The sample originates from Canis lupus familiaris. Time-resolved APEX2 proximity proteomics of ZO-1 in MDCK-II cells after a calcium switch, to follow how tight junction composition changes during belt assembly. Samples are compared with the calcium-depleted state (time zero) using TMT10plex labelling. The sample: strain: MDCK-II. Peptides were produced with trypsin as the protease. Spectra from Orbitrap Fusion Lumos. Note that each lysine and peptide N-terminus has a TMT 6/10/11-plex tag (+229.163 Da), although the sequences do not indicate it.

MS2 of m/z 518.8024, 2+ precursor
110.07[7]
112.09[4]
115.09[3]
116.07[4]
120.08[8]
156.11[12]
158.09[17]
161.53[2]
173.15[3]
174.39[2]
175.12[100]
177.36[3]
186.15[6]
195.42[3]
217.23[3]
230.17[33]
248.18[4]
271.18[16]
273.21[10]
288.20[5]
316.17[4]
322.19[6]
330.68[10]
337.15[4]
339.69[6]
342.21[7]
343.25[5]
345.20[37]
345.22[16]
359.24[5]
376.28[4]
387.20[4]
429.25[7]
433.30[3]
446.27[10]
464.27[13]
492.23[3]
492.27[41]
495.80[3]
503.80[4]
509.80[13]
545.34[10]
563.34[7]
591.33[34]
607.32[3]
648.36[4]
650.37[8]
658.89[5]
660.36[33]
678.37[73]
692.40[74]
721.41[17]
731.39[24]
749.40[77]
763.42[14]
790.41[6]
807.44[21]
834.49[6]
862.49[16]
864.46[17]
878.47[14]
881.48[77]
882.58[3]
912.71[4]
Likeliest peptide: DFVSALR
Confidence: very strong
Modifications: only the fixed ones; Formula: C44[13C]4H78N11[15N]O13; Theoretical neutral mass: 1035.5916 Da; Precursor mass error: -1.3 ppm; Neutral mass: 1035.590 Da; Order not fixed by the main ion series: none
Peak annotations: y1 = 175.12; b5 = 749.40; y6 = 692.40; b4 = 678.37; b2 = 492.27; b1 = 345.20; b3 = 591.33; b4-H2O = 660.36; tag ion = 230.17; b5-H2O = 731.39; a5 = 721.41; y1-NH3 = 158.09; y2-NH3 = 271.18; b6 = 862.49; precursor-H2O 2+ = 509.80; a2 = 464.27; y4 = 446.27; y5 = 545.34; a4 = 650.37; imm. F = 120.08; y3-NH3 = 342.21; y4-NH3 = 429.25; a3 = 563.34; a6 = 834.49; y3 = 359.24; y2 = 288.20; imm. R-NH3 = 112.09